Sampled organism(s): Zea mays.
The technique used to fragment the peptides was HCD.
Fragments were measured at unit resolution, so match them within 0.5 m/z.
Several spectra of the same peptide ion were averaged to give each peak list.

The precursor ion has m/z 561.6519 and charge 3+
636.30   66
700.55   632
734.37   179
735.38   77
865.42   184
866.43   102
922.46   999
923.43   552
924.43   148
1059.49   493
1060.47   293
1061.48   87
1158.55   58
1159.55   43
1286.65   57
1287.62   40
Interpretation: GILLGAVHGMVEALFR (0.90)
Modifications: none | Molecular formula: C77H127N21O19S | Calculated monoisotopic mass: 1681.9338 Da | Bond coverage: 7 of 15 | Residues the ladder does not order: G1-L3, G5-A6, V11-R16
Explained peaks: y6 at 734.37; y7 +M at 865.42; y8 +G at 922.46; y9 +H at 1059.49; y10 +V at 1158.55; y12 +GA at 1286.65; y13++ +L at 700.55; y6 iso1 at 735.38; y7 iso1 at 866.43; y8 iso1 at 923.43; y9 iso1 at 1060.47; y12 iso1 at 1287.62